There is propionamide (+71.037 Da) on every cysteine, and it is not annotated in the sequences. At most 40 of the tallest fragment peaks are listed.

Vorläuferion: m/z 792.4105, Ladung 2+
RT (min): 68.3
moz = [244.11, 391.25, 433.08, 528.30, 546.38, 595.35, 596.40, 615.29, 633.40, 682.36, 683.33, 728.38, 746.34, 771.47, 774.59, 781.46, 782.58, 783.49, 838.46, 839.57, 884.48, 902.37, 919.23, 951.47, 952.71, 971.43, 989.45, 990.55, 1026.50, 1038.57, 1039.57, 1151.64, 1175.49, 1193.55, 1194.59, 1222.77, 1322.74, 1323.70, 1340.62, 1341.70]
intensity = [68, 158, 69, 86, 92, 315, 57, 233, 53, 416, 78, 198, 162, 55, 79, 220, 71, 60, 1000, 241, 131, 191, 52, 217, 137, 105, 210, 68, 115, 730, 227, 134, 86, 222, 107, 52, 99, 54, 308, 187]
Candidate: MTEAISLGVSGFFPK
How sure: confident
Chemical formula: C73H114N16O21S
Precursor mass error: -0.0 ppm
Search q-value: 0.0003
Observed mass: 1582.806 Da
Order not fixed by the main ion series: M1-E3, G11-F12, P14-K15
Fragment assignments: 244.11 -> y(2), 391.25 -> y(3), 433.08 -> b(4), 528.30 -> b(5)-H2O, 546.38 -> b(5), 595.35 -> y(5), 596.40 -> y(5) 13C, 615.29 -> b(6)-H2O, 633.40 -> b(6), 682.36 -> y(6), 683.33 -> y(6) 13C, 728.38 -> b(7)-H2O, 746.34 -> b(7), 781.46 -> y(7), 782.58 -> y(7) 13C, 838.46 -> y(8), 839.57 -> y(8) 13C, 884.48 -> b(9)-H2O, 902.37 -> b(9), 951.47 -> y(9), 971.43 -> b(10)-H2O, 989.45 -> b(10), 990.55 -> b(10) 13C, 1038.57 -> y(10), 1039.57 -> y(10) 13C, 1151.64 -> y(11), 1175.49 -> b(12)-H2O, 1193.55 -> b(12), 1194.59 -> b(12) 13C, 1222.77 -> y(12), 1322.74 -> b(13)-H2O, 1323.70 -> b(13)-H2O 13C, 1340.62 -> b(13), 1341.70 -> b(13) 13C

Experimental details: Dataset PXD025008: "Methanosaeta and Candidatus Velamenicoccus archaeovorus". Conditions of this sample: run type: fraction series; organism: Methanosaeta and Candidatus Velamenicoccus archaeovorus (enrichment culture); material: cells; medium: methanogenic medium with limonene as carbon source; fraction: gel slice 10. Peptides were produced with trypsin as the protease. Peptides were fragmented with CID and the spectra were recorded on LTQ Orbitrap Velos. Fragment masses are of low resolution, good to about 0.5 m/z.